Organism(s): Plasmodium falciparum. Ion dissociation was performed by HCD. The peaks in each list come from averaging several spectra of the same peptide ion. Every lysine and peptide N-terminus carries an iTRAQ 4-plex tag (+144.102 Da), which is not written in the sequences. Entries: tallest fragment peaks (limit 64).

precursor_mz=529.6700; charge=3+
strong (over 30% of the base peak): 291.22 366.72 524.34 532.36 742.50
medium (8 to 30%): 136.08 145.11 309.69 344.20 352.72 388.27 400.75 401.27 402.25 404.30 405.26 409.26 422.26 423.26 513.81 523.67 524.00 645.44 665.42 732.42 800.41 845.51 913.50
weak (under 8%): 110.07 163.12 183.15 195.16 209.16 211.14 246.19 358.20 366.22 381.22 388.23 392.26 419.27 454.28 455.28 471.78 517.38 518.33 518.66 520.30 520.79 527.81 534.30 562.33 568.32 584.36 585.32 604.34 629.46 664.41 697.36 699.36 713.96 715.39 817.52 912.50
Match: KSNNLPLIQK
Posterior probability: 0.99
Molecular formula: C63[13C]9H127N18[15N]3O18
Theoretical neutral mass: 1585.9881 Da
Explained intensity: 49%
Bond coverage: 8 of 9
Ion assignments: 145.11 [tag ion], 183.15 [int(LP-CO)], 209.16 [b1²⁺], 211.14 [int(LP)], 291.22 [y1], 309.69 [b3²⁺], 358.20 [b4-NH3²⁺], 366.72 [b4²⁺], 401.27 [y2-H2O], 402.25 [y2-NH3], 419.27 [y2], 423.26 [b5²⁺], 471.78 [b6²⁺], 523.67 [prec-H2O³⁺], 524.00 [prec-H2O³⁺ M+1], 532.36 [y3], 645.44 [y4], 715.39 [b4-NH3], 732.42 [b4], 742.50 [y5], 817.52 [a5], 845.51 [b5]